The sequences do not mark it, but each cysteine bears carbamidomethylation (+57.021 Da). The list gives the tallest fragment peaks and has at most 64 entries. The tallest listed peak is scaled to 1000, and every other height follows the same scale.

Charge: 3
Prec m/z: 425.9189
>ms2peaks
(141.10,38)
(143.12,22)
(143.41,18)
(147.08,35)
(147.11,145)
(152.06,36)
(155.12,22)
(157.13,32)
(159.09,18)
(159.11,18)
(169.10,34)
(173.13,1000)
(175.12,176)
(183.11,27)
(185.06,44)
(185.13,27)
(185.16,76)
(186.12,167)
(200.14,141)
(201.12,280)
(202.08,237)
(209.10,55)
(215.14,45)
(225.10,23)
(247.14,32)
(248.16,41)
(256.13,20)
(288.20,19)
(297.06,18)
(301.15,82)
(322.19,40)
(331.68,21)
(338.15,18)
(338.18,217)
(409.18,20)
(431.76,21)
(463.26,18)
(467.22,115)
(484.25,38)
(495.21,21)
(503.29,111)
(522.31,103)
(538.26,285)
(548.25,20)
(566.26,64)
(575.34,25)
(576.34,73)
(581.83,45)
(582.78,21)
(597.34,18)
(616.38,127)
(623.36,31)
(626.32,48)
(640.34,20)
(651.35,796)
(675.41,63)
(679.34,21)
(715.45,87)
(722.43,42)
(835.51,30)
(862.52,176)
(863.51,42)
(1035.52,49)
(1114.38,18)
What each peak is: 147.11 -> y1, 173.13 -> a2, 183.11 -> b2-H2O, 201.12 -> b2, 301.15 -> y3-NH3, 431.76 -> y8^2, 503.29 -> y5, 581.83 -> y11^2, 616.38 -> y6, 715.45 -> y7, 862.52 -> y8
Likeliest peptide: ISNVFVIGKGNK
Reliability: confident
Mods: none
Monoisotopic mass: 1274.7347 Da
Bond coverage: 7 of 11
Organism: Caenorhabditis elegans
Order not fixed by the main ion series: N3-V4, G8-N11

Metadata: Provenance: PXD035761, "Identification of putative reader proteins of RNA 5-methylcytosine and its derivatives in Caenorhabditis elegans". The sample was taken from Caenorhabditis elegans. Sample details: material: whole worm lysate, RNA bait pulldown; time: gravid adult; medium: NGM plates with E. coli HB101. Protein digestion was performed with trypsin. The mass spectrometer was Q Exactive. Fragment m/z values are singly charged equivalents where a charge could be assigned, and as recorded otherwise.